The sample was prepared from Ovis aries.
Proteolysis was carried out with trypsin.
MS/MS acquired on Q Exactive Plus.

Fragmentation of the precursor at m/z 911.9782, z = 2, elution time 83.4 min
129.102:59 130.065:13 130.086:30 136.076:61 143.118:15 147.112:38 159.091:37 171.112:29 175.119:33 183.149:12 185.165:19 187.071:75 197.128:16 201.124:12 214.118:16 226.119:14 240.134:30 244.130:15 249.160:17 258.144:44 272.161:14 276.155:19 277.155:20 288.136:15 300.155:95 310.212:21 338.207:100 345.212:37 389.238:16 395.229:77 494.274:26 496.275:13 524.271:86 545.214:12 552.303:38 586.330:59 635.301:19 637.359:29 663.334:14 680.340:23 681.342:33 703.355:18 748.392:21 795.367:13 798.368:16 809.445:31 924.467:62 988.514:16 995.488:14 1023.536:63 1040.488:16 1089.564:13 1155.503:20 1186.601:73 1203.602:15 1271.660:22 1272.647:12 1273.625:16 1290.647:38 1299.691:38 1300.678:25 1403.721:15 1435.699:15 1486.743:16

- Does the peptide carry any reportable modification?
  Yes (cyclisation to pyroglutamate on the N-terminus).

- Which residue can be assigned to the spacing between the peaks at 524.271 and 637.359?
  The gap amounts to 113.088; the matching residue is leucine or isoleucine (L/I) at residue mass 113.084.

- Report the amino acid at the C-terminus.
  Lysine, K.

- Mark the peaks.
  147.112 → y1
276.155 → y2
389.238 → y3
552.303 → y4
681.342 → y5
809.445 → y6
924.467 → y7
1023.536 → y8
1186.601 → y9
1299.691 → y10
338.207 → b3
395.229 → b4
524.271 → b5
637.359 → b6
1271.660 → b11
129.102 → y1-H2O
130.086 → y1-NH3
258.144 → y2-H2O
663.334 → y5-H2O
197.128 → a2
310.212 → a3
496.275 → a5
143.118 → internal LG-CO
171.112 → internal LG
187.071 → internal GE
244.130 → internal DK
249.160 → internal LY-CO
277.155 → internal LY
300.155 → internal LGE
136.076 → Imm-Y

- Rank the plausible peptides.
    (pyro)-QLLGELYVDKEYLEK [almost certain]

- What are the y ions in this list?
  y1, y2, y3, y4, y5, y6, y7, y8, y9 and y10.

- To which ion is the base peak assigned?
  The ion at m/z 338.207 is b3, corresponding to the first 3 residues (QLL), charge 1+.

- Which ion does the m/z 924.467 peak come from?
  The identity of the m/z 924.467 peak is y7: the last 7 residues (DKEYLEK), charge 1+.